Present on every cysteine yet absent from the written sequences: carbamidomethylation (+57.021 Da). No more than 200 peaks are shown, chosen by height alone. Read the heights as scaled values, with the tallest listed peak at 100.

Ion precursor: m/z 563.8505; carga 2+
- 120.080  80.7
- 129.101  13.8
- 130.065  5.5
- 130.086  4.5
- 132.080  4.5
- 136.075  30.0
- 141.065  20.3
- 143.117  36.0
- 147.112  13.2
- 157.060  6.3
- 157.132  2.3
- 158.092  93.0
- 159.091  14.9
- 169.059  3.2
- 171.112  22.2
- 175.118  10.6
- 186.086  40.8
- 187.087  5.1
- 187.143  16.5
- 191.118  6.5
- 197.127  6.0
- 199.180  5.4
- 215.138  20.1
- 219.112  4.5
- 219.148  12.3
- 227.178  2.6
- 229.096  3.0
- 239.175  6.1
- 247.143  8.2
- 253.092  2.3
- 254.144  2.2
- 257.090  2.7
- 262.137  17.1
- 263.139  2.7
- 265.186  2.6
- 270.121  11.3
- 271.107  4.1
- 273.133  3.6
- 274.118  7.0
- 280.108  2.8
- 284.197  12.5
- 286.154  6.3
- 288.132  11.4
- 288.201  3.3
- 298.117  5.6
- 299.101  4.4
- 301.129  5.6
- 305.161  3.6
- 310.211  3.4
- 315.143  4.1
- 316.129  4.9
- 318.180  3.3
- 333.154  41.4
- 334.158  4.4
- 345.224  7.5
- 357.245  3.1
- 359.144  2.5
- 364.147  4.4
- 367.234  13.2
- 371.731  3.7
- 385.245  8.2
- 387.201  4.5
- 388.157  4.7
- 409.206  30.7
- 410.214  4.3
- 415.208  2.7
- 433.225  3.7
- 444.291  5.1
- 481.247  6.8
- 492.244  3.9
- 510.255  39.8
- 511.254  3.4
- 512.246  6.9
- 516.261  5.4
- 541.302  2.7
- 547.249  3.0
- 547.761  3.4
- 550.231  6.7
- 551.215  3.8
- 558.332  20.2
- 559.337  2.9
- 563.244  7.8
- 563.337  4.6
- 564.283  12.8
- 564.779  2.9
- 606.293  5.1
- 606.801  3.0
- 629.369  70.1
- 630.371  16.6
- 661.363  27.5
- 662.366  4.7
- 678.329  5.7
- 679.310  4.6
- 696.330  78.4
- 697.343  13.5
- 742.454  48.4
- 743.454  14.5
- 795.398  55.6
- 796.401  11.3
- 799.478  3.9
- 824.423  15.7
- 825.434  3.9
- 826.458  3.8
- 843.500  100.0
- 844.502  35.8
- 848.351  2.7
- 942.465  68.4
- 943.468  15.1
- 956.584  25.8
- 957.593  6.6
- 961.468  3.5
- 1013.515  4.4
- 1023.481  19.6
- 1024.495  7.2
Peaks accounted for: y8 843.50, y1-17 158.09, y6 629.37, y7 742.45, a2 143.12, y8 isotope 844.50, y9 956.58, b2 171.11, y5 558.33, y6 isotope 630.37, y7 isotope 743.45, b4-18 367.23, b3 284.20, y1 175.12, b4 385.25, y3 345.22, y9 isotope 957.59, y4 444.29, y7(2+) 371.73, y2 288.20, a4 357.25, y5 isotope 559.34, y5-17 541.30
Peptide matches:
1. GIITLANVGIR (very high, 99%)
PTMs: none; Elemental formula: C50H91N15O14; Calculated mass: 1125.6870 Da; Matched intensity: 36%; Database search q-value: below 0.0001; Order taken from the database: G1-I2

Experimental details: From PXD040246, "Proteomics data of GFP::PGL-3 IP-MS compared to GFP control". The sample was taken from Caenorhabditis elegans. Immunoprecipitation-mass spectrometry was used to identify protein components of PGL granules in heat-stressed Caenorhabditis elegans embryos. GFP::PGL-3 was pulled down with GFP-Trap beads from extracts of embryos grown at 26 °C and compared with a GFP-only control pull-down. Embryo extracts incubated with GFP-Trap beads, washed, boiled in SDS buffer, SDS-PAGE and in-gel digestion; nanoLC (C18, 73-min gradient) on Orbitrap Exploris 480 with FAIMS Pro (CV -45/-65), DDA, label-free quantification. The sample: material: embryos; treatment: heat stress (26 °C); extract: GFP-Trap immunoprecipitation. The peptides come from proteins digested with trypsin. These are HCD spectra acquired on Orbitrap Exploris 480.